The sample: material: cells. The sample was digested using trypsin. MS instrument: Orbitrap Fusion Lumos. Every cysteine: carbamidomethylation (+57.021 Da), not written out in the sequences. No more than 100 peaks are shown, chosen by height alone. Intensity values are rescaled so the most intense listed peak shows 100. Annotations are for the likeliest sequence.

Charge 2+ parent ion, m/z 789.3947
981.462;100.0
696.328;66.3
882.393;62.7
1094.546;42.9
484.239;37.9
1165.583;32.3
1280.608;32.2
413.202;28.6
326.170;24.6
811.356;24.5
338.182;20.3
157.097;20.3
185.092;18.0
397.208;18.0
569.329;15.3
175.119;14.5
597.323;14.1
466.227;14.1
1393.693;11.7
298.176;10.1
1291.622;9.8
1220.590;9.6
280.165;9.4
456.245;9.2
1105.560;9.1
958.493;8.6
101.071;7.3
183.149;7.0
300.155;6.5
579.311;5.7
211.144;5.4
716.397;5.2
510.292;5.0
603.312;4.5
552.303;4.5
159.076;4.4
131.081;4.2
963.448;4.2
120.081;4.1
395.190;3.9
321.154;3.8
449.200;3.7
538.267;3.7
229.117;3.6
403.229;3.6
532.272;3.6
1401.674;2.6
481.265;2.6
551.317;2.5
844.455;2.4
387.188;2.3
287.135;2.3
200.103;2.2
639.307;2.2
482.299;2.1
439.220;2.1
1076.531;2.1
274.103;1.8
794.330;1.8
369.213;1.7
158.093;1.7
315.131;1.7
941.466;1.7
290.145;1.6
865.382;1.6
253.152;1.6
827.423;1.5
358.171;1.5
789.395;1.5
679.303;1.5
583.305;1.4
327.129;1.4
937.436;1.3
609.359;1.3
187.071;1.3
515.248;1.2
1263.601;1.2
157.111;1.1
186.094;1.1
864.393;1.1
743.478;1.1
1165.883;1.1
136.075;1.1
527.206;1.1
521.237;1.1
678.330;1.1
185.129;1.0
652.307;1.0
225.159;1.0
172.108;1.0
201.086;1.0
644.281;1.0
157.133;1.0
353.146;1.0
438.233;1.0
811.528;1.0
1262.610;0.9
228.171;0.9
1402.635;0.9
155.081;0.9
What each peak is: 175.12 -> y1 +R, 338.18 -> y2 +Y, 639.31 -> y5 +TAE, 696.33 -> y6 +G, 811.36 -> y7 +D, 882.39 -> y8 +A, 981.46 -> y9 +V, 1094.55 -> y10 +I, 1165.58 -> y11 +A, 1280.61 -> y12 +D, 1393.69 -> y13 +L, 185.09 -> b2 +SP, 298.18 -> b3 +L, 413.20 -> b4 +D, 484.24 -> b5 +A, 597.32 -> b6 +I, 158.09 -> y1-17, 321.15 -> y2-17, 521.24 -> y4-17, 679.30 -> y6-17, 794.33 -> y7-17, 963.45 -> y9-18, 1076.53 -> y10-18, 1262.61 -> y12-18, 280.17 -> b3-18, 395.19 -> b4-18, 466.23 -> b5-18, 579.31 -> b6-18, 157.10 -> a2, 456.25 -> a5, 569.33 -> a6, 789.40 -> parent^2, 131.08 -> int GT-28, 157.13 -> int AI-28, 159.08 -> int GT, 183.15 -> int PL-28, 185.13 -> int AI, 187.07 -> int DA, 201.09 -> int AE, 211.14 -> int PL, 229.12 -> int LD, 274.10 -> int DGT, 300.16 -> int LDA, 326.17 -> int PLD, 397.21 -> int PLDA, 510.29 -> int PLDAI, 609.36 -> int PLDAIV, 136.08 -> immonium Y, 186.09 -> b2 iso1
ID: SPLDAIVADGTAEYR - almost certain, 99%
Explained intensity: 84%
Stretches of unproven order: S1-P2, T11-E13